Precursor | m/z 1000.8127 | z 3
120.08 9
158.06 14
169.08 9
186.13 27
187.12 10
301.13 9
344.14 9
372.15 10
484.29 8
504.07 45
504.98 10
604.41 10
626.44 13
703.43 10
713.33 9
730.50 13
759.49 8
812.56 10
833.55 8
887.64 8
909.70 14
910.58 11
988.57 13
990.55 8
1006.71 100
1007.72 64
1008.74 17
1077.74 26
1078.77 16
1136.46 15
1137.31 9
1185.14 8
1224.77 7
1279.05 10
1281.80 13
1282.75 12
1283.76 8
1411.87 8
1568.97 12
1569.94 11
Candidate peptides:
  NADAEDNPYTLEVSAEGFAPPSVGHALTK (prob. 0.90)
Modified residues: none; Molecular formula: C131H198N34O47; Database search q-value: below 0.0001; Source protein: Myosin J (TGME49_257470, A0A125YHI7); Location: 98-126; Protein's organism: Toxoplasma gondii; Precursor neutral mass: 2999.416 Da
Fragment ions: 626.44 y6 | 812.56 y8 | 909.70 y9 | 1006.71 y10 | 504.07 y10++ | 1077.74 y11 | 1224.77 y12 | 1281.80 y13 | 1568.97 y16 | 1136.46 y22++ | 186.13 b2 | 301.13 b3 | 372.15 b4 | 730.50 b7 | 990.55 b9 | 988.57 y10-H2O | 169.08 b2-NH3 | 484.29 b5-NH3 | 713.33 b7-NH3 | 120.08 imm. F | 1007.72 y10 M+1 | 1078.77 y11 M+1 | 1282.75 y13 M+1 | 1569.94 y16 M+1

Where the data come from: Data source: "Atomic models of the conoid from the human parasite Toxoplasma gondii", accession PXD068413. This sample is of Toxoplasma gondii origin. Cleavage enzyme: trypsin. Data were collected on Orbitrap Eclipse. Low-resolution MS/MS; allow 0.5 m/z on fragment masses.